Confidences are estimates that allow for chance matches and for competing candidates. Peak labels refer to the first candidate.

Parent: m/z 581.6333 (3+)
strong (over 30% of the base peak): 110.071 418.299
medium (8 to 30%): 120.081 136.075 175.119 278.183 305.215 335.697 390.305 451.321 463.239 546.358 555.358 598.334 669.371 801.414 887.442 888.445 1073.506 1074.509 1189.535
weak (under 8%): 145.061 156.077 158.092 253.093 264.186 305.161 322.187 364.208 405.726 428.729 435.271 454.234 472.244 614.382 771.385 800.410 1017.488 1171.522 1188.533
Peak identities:
- y_1 +R, 175.12
- y_2 +F, 322.19
- y_3 +L, 435.27
- y_4 +Y, 598.33
- y_5 +A, 669.37
- y_6 +M, 800.41
- y_7 +S, 887.44
- y_9 +GE, 1073.51
- y_10 +N[Deamidated], 1188.53
- b_1 +[TMTpro]-I, 418.30
- b_2 +H, 555.36
- b_2++, 278.18
- b_3++ +N[Deamidated], 335.70
- b_4++ +G, 364.21
- b_5++ +E, 428.73
- b_6++ +S, 472.24
- y_1-NH3, 158.09
- y_2-NH3, 305.16
- b_6-H2O++, 463.24
- a_1, 390.31
- HN[Deamidated] internal, 253.09
- imm(H), 110.07
- imm(F), 120.08
- imm(Y), 136.08
- tag ion, 305.22
Plausible peptides:
1. [TMTpro]-IHN[Deamidated]GESMAYLFR: 99%
Molecular formula: C72[13C]7H120N18[15N]2O22S
Precursor error: -0.1 ppm
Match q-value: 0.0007
Species: Homo sapiens
Residues the ladder does not order: none

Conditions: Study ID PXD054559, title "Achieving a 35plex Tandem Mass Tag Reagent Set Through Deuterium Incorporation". Species sampled: Homo sapiens. Digestion protease: trypsin. The peptide ions were fragmented by HCD.